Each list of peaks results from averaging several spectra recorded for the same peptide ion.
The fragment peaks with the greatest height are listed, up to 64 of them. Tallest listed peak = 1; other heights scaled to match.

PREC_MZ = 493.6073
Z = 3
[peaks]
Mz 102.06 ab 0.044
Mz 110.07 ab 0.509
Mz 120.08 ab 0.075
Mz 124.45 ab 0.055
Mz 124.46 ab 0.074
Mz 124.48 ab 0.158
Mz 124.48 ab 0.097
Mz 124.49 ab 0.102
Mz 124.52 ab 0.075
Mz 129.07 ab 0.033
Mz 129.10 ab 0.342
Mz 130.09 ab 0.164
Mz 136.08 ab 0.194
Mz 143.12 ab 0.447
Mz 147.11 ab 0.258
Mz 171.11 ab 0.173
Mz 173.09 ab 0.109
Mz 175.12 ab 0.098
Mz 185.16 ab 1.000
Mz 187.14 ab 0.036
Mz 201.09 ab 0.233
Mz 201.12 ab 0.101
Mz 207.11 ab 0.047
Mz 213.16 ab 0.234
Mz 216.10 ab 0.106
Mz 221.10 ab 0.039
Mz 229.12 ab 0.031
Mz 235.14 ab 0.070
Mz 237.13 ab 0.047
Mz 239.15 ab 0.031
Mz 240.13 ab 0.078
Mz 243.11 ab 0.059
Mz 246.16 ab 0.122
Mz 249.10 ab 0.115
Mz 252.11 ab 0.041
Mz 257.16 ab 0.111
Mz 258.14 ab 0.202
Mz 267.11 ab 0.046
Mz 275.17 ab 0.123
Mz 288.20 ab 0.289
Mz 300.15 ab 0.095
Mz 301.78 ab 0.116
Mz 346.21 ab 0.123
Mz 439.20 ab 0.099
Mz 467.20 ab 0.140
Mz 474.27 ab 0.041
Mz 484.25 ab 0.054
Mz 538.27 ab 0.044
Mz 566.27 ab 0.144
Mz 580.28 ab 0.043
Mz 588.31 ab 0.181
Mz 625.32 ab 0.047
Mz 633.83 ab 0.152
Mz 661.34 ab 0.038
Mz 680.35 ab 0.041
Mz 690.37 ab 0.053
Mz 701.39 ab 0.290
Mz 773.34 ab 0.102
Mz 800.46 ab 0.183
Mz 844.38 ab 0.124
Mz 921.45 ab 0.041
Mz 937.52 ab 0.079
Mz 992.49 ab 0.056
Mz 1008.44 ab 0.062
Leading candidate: VLTNNHVINQAQK, 99%
Modifications: none; Share of listed intensity explained: 53%; Protein match: Periplasmic pH-dependent serine endoprotease DegQ (degQ, P39099); Residues: 104-116; Residues the ladder does not order: T3-N5
Explained peaks:
m/z 110.07: H immonium
m/z 129.10: y1-H2O
m/z 130.09: y1-NH3
m/z 147.11: y1
m/z 185.16: a2
m/z 213.16: b2
m/z 216.10: internal TN
m/z 237.13: internal HV
m/z 243.11: internal NQ
m/z 252.11: internal NH
m/z 257.16: y2-H2O
m/z 258.14: y2-NH3
m/z 275.17: y2
m/z 346.21: y3
m/z 467.20: internal TNNH
m/z 474.27: y4
m/z 588.31: y5
m/z 625.32: y11-NH3^2+
m/z 633.83: y11^2+
m/z 661.34: b6-H2O
m/z 690.37: y12^2+
m/z 701.39: y6
m/z 800.46: y7
m/z 937.52: y8

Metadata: This one is from Escherichia coli. The fragments were produced by HCD.